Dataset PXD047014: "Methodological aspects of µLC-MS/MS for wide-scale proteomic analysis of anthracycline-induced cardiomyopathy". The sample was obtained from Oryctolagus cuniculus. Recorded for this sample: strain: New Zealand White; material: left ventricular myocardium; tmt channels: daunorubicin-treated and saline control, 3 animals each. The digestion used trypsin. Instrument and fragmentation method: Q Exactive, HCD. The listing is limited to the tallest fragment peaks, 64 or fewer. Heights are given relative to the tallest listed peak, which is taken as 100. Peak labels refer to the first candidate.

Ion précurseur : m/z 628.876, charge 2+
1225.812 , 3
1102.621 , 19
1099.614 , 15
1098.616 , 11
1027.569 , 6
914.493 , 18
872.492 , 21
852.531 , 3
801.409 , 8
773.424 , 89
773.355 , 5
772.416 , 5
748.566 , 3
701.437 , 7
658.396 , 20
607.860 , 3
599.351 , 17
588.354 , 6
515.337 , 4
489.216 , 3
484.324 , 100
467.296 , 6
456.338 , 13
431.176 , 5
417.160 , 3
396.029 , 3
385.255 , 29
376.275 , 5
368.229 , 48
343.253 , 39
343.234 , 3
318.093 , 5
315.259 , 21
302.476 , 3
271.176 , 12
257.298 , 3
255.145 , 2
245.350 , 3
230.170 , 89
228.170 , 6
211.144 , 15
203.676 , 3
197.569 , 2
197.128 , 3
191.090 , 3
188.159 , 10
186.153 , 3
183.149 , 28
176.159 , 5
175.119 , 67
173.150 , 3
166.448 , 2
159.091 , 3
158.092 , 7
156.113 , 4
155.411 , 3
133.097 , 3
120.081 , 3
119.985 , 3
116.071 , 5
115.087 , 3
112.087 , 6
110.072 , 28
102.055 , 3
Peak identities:
| m/z | ion |
|---|---|
| 112.087 | immonium R-NH3 |
| 158.092 | y1-NH3 |
| 175.119 | y1 |
| 183.149 | int(PI-CO) |
| 197.128 | int(VP) |
| 211.144 | int(PI) |
| 230.170 | intact tag |
| 271.176 | y2-NH3 |
| 315.259 | a1 |
| 318.093 | int(SDD) |
| 343.253 | b1 |
| 368.229 | y3-NH3 |
| 385.255 | y3 |
| 417.160 | int(SDDV) |
| 431.176 | int(LSDD) |
| 456.338 | b2 |
| 467.296 | y4-NH3 |
| 484.324 | y4 |
| 599.351 | y5 |
| 658.396 | b4 |
| 773.424 | b5 |
| 801.409 | y7 |
| 872.492 | b6 |
| 914.493 | y8 |
Proposed sequence: (+229.16)-ILSDDVPIR
Reliability: confident
Calculated monoisotopic mass: 1255.7339 Da; Explained intensity: 76%; Bonds covered: 6 of 8; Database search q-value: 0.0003; Order not shown by the fragments: S3-D4, P7-I8